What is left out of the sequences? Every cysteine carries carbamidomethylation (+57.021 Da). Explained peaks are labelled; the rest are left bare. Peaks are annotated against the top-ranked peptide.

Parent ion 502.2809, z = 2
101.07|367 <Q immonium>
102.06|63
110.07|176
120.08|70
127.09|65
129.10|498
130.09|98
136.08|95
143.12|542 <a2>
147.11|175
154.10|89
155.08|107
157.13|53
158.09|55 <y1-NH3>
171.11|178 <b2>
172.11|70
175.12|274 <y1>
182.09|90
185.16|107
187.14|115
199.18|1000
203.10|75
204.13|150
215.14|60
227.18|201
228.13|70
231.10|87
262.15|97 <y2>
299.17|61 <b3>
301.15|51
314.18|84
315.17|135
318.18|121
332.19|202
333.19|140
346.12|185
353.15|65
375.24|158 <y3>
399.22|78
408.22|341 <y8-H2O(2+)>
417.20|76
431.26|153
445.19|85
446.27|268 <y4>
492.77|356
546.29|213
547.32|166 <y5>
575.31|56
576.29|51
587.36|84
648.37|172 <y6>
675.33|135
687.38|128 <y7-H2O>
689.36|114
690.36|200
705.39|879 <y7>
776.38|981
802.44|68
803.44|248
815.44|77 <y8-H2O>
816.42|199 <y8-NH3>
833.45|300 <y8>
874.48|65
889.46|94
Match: GLQGTTALSR
Est. probability: 99%
Other candidates: none
Modified residues: none | Explained intensity: 36% | Bonds covered: 8 of 9 | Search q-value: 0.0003 | Protein match: Methyltransferase HEMK2 (HEMK2, Q9Y5N5) | Location: 190-199 | Measured neutral mass: 1002.547 Da | Order not fixed by the main ion series: G1-L2

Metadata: The sample was prepared from Homo sapiens. Experimental condition: material: right atrium biopsy; clinical group: mitral valve regurgitation; fraction: 6. Protein cleavage by trypsin. Spectra were recorded on Q Exactive using HCD fragmentation.